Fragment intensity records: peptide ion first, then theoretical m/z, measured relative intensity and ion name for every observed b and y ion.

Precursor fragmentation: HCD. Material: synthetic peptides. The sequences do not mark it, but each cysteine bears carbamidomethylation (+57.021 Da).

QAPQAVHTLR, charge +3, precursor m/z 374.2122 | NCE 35
175.1190 Th, 100 y1
200.1030 Th, 21 b2
263.6584 Th, 39 y4++
288.2030 Th, 24 y2
297.1557 Th, 43 b3
348.7112 Th, 13 y6++
389.2507 Th, 69 y3
461.2669 Th, 23 y8++
526.3096 Th, 61 y4
625.3780 Th, 26 y5
696.4152 Th, 60 y6
824.4737 Th, 29 y7

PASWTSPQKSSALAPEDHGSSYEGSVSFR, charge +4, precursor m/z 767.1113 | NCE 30
169.0972 Th, 68 b2
175.1190 Th, 24 y1
256.1292 Th, 41 b3
322.1874 Th, 6 y2
409.2194 Th, 12 y3
442.2085 Th, 11 b4
492.2509 Th, 8 b9++
508.2878 Th, 5 y4
543.2562 Th, 4 b5
613.2832 Th, 5 y17+++
630.2882 Th, 10 b6
652.3413 Th, 37 y6
656.7994 Th, 30 y12++
714.3129 Th, 15 y13++
781.3839 Th, 22 y7
812.7191 Th, 14 y23+++
824.3752 Th, 4 b24+++
827.3606 Th, 100 y15++
841.7297 Th, 10 y24+++
855.3995 Th, 12 b8
862.8792 Th, 39 y16++
875.4123 Th, 5 y25+++
919.4212 Th, 13 y17++
937.4387 Th, 10 y26+++
944.4472 Th, 18 y8
954.9398 Th, 11 y18++
966.4494 Th, 13 y27+++
990.1284 Th, 8 y28+++
998.4557 Th, 13 y19++
1031.4792 Th, 19 y9
1041.9718 Th, 22 y20++
1061.4955 Th, 4 b21++
1106.0193 Th, 8 y21++
1118.5112 Th, 22 y10
1157.5586 Th, 5 b11
1175.5327 Th, 61 y11
1218.5750 Th, 8 y23++
1312.5917 Th, 21 y12
1312.6147 Th, 21 y25++
1427.6187 Th, 4 y13
1556.6611 Th, 6 y14
1653.7140 Th, 20 y15
1724.7511 Th, 6 y16

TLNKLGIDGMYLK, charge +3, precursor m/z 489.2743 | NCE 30
147.1128 Th, 54 y1
215.1390 Th, 35 b2
260.1969 Th, 26 y2
423.2602 Th, 28 y3
554.3007 Th, 9 y4
569.3204 Th, 34 y10++
611.3221 Th, 49 y5
626.3419 Th, 73 y11++
627.3824 Th, 9 b6
682.8840 Th, 8 y12++
726.3491 Th, 58 y6
839.4332 Th, 10 y7
896.4546 Th, 100 y8
1009.5387 Th, 89 y9

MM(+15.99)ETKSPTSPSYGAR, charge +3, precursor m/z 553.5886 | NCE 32
175.1190 Th, 12 y1
279.0832 Th, 11 b2
303.1775 Th, 8 y3
325.6665 Th, 48 y6++
369.1825 Th, 6 y7++
408.1258 Th, 4 b3
411.1802 Th, 5 b7++
466.2408 Th, 11 y4
468.2327 Th, 26 y9++
505.2201 Th, 4 b9++
509.1734 Th, 4 b4
553.7465 Th, 100 b10++
575.7962 Th, 7 y11++
626.3200 Th, 7 y12++
637.2684 Th, 4 b5
650.3256 Th, 74 y6
690.8413 Th, 12 y13++
724.3004 Th, 12 b6
737.3577 Th, 33 y7
764.3590 Th, 20 y14++
838.4053 Th, 14 y8
922.4009 Th, 5 b8
935.4581 Th, 33 y9
1009.4329 Th, 6 b9
1022.4902 Th, 15 y10

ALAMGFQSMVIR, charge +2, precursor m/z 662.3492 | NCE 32
175.1190 Th, 16 y1
185.1284 Th, 54 b2
256.1656 Th, 52 b3
288.2030 Th, 8 y2
367.2049 Th, 1 y6++
387.2061 Th, 1 b4
387.2714 Th, 6 y3
440.7391 Th, 2 y7++
444.2275 Th, 2 b5
518.3119 Th, 7 y4
534.7701 Th, 4 y9++
570.2886 Th, 1 y10++
591.2960 Th, 1 b6
605.3439 Th, 27 y5
733.4025 Th, 32 y6
880.4709 Th, 24 y7
937.4924 Th, 100 y8
1068.5328 Th, 38 y9
1139.5699 Th, 40 y10

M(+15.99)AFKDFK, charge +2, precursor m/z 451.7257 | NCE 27
147.1128 Th, 17 y1
219.0798 Th, 12 b2
294.1812 Th, 100 y2
342.6894 Th, 2 y5++
366.1482 Th, 8 b3
378.2080 Th, 2 y6++
409.2082 Th, 7 y3
494.2432 Th, 3 b4
537.3031 Th, 7 y4
609.2701 Th, 60 b5
684.3715 Th, 19 y5
755.4086 Th, 9 y6
756.3385 Th, 3 b6